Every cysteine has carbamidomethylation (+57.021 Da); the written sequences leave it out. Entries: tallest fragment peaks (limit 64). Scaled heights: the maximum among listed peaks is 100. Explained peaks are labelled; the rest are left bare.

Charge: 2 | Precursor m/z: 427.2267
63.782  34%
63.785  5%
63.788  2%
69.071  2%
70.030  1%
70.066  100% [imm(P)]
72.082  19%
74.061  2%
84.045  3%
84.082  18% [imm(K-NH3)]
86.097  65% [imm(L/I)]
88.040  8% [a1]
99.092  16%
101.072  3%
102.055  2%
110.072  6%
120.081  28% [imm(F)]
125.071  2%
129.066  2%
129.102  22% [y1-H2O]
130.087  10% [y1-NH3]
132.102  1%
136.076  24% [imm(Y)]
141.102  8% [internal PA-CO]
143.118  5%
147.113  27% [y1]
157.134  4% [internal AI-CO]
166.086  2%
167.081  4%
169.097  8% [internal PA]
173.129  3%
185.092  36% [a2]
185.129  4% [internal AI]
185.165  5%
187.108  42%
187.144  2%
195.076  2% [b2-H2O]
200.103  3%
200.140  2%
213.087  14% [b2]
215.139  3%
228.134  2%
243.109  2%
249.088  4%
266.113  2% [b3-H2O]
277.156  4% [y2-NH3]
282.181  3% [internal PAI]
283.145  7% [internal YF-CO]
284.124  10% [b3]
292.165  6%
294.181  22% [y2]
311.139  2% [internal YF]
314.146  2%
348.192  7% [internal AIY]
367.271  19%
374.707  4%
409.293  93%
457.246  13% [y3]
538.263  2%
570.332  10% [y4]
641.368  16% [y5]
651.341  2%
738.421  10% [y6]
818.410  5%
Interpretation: DPAIYFK (99%)
Calculated monoisotopic mass: 852.4382 Da
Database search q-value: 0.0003
Species: Mus musculus
Termini: one end was not made by the enzyme
Order not fixed by the main ion series: none

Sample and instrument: The sample is from Mus musculus. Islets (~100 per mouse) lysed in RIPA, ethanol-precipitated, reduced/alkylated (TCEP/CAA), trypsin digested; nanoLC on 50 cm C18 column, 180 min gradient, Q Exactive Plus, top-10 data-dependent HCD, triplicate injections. The sample: strain: NOD; material: pancreatic islets. Enzyme used for proteolysis: trypsin. Fragment peaks have been charge-reduced to 1+ wherever their charge could be determined.